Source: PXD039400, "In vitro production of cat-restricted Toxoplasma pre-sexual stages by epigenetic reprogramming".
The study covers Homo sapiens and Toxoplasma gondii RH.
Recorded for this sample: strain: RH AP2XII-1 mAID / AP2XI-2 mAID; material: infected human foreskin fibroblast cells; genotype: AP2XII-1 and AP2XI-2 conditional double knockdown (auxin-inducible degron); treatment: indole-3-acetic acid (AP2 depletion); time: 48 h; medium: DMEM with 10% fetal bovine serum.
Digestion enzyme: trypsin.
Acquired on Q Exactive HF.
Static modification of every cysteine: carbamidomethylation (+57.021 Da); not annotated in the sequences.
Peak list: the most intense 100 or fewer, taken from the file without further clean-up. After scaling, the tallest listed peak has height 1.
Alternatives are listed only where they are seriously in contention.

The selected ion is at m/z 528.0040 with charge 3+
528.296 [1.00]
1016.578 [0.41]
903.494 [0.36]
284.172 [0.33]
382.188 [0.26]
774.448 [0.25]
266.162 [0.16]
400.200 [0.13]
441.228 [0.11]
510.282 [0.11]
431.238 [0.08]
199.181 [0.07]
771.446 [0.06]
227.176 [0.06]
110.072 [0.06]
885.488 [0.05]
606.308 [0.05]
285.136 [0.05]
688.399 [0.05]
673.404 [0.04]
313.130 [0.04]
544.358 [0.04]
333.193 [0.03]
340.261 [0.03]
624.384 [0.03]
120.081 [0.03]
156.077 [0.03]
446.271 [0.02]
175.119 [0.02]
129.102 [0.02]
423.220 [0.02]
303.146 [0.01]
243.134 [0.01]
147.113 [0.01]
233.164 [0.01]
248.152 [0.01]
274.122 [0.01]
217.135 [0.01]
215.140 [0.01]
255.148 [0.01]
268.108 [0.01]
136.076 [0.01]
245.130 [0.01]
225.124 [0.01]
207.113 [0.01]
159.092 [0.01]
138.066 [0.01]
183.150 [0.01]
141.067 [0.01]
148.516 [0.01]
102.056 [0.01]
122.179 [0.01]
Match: LLILLLETELQKR
Confidence in the match: very strong, 99%
Modified residues: none
Formula: C73H132N18O20
Matched intensity: 33%
Precursor neutral mass: 1580.990 Da
Order not fixed by the main ion series: L10-K12
Fragment annotation:
102.06: imm(E)
175.12: y(1)
199.18: a(2)
215.14: internal LE-CO
225.12: internal LE-H2O
227.18: b(2)
243.13: internal LE
340.26: b(3)
544.36: y(4)
673.40: y(5)
774.45: y(6)
885.49: y(7)-H2O
903.49: y(7)
1016.58: y(8)